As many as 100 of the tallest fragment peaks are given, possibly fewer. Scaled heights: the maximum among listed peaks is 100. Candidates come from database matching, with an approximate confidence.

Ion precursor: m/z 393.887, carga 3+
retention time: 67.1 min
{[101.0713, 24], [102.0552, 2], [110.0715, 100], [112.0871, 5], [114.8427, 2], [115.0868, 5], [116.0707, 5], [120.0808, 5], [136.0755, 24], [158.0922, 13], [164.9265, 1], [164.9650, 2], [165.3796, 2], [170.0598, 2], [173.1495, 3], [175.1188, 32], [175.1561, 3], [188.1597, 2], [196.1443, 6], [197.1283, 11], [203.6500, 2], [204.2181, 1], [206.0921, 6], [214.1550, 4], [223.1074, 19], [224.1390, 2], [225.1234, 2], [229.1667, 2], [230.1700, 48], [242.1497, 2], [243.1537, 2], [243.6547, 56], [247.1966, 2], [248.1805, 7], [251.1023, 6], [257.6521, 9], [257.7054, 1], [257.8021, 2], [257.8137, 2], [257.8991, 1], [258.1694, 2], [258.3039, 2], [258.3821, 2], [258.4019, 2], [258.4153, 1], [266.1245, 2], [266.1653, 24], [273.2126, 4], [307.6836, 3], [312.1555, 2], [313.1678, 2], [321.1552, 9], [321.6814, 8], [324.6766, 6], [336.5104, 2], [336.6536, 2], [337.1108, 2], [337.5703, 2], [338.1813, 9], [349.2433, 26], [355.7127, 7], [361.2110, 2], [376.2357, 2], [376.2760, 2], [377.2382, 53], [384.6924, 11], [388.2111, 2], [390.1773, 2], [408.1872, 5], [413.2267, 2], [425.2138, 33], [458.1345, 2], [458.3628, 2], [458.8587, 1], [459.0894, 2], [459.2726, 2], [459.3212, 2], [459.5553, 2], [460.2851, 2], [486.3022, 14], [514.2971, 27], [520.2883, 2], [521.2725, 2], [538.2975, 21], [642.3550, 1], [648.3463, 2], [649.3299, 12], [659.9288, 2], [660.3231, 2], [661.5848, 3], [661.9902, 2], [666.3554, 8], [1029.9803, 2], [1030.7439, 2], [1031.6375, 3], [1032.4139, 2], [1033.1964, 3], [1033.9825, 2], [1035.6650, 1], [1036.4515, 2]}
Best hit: [TMT6plex]-FHQLSYR (0.99)
Modified residues: a TMT 6/10/11-plex tag on the N-terminus; Monoisotopic mass: 1178.6399 Da; Intensity explained: 68%; Bond coverage: 6 of 6; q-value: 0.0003; From protein: LETM1 domain-containing protein 1 (Letmd1, Q924L1); Order not shown by the fragments: none
Annotation: 101.0713: immonium Q, 110.0715: immonium H, 112.0871: immonium R-NH3, 120.0808: immonium F, 136.0755: immonium Y, 158.0922: y1-NH3, 175.1188: y1, 214.1550: internal-QL-CO, 223.1074: internal-SY-CO, 230.1700: tag ion, 242.1497: internal-QL, 251.1023: internal-SY, 257.6521: b2++, 266.1245: internal-HQ, 313.1678: b3-NH3++, 321.1552: y2-NH3, 321.6814: b3++, 324.6766: y5-H2O++, 338.1813: y2, 349.2433: a1, 377.2382: b1, 388.2111: parent-NH3+++, 408.1872: y3-NH3, 413.2267: b5-NH3++, 425.2138: y3, 486.3022: a2, 514.2971: b2, 520.2883: y4-H2O, 521.2725: y4-NH3, 538.2975: y4, 642.3550: b3, 648.3463: y5-H2O, 649.3299: y5-NH3, 666.3554: y5

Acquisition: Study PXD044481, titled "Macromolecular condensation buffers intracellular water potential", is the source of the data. The sample under study is from Mus musculus. The sample: material: primary lung fibroblasts; tmt channels: control, hypoosmotic, hyperosmotic, low temperature, high temperature (duplicates) mixed in one run. The peptides come from proteins digested with trypsin. Instrument: Q Exactive, HCD.